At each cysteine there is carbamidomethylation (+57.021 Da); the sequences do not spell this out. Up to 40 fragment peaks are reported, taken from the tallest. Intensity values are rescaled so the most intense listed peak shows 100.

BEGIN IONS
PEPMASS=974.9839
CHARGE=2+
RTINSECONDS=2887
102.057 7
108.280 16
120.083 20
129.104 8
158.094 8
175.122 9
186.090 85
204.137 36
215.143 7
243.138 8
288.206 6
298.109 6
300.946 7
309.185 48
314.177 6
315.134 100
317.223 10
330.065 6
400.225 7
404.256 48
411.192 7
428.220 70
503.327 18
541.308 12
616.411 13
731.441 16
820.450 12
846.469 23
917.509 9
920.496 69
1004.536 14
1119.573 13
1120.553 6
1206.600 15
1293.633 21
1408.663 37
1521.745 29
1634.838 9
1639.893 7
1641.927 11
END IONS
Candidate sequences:
1. NAEIIDSSDSAN(deam)DIVSIGK, probability 0.99
Modifications: deamidation on N12
Monoisotopic mass: 1947.9273 Da
Intensity explained: 75%
Backbone bonds with an ion: 16 of 18
Protein: Transcription elongation factor GreA (greA, A0A1D2L036)
Measured neutral mass: 1947.953 Da
Stretches of unproven order: N1-A2, G18-K19
Peak annotations: {"imm E": 102.057, "y1-18": 129.104, "a2": 158.094, "b2": 186.090, "y2": 204.137, "internal-EI-28": 215.143, "internal-EI": 243.138, "b3-17": 298.109, "internal-AEI": 314.177, "b3": 315.134, "y3": 317.223, "a4": 400.225, "y4": 404.256, "b4-17": 411.192, "b4": 428.220, "y5": 503.327, "b5": 541.308, "y6": 616.411, "y7": 731.441, "y8": 846.469, "y9": 917.509, "y10": 1004.536, "y11": 1119.573, "y12": 1206.600, "y13": 1293.633, "y14": 1408.663, "y15": 1521.745, "y16": 1634.838}

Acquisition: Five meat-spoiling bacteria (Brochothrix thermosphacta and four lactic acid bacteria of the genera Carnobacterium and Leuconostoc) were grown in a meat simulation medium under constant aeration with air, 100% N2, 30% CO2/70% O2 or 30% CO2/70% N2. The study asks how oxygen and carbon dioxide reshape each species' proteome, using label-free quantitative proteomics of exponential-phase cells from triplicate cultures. The sample: material: bacterial cells; medium: meat simulation medium; time: exponential growth phase. The peptides come from proteins digested with trypsin. Acquisition: HCD on Q Exactive HF-X.